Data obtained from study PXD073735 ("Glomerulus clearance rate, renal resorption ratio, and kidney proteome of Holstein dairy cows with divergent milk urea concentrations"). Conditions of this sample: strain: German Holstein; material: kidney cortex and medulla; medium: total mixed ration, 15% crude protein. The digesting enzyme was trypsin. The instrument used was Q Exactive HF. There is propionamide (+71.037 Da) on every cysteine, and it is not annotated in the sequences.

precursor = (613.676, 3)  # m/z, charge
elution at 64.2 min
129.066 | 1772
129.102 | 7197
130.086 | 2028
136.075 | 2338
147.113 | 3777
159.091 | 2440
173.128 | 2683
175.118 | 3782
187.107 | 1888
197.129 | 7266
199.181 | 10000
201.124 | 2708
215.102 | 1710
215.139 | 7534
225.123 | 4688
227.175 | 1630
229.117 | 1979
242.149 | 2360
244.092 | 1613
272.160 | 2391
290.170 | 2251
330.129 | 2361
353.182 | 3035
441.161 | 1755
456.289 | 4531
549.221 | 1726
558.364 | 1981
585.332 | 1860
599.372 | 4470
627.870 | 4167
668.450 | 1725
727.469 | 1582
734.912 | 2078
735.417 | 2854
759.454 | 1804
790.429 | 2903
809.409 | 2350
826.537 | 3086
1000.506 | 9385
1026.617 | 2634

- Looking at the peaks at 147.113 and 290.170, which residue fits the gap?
  Observed 143.057, residue mass 143.058, matched to glutamate (E) with methylation.

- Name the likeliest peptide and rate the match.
  - ELQDVDLAEVKPLVE[Methyl]K, fairly confident, 90%

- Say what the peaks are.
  [(129.102, "y1-H2O"), (130.086, "y1-NH3"), (147.113, "y1"), (215.139, "a2"), (225.123, "b2-H2O"), (272.160, "y2-H2O"), (290.170, "y2"), (330.129, "int(DVD)"), (353.182, "b3-H2O"), (599.372, "y5"), (627.870, "y11 2+"), (727.469, "y6"), (734.912, "y13 2+"), (735.417, "y13 2+ M+1"), (790.429, "y14-NH3 2+"), (826.537, "y7"), (1026.617, "y9")]

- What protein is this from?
  Protein NDRG1 (NDRG1, Q3SYX0), residues 4 to 19.

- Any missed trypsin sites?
  None present.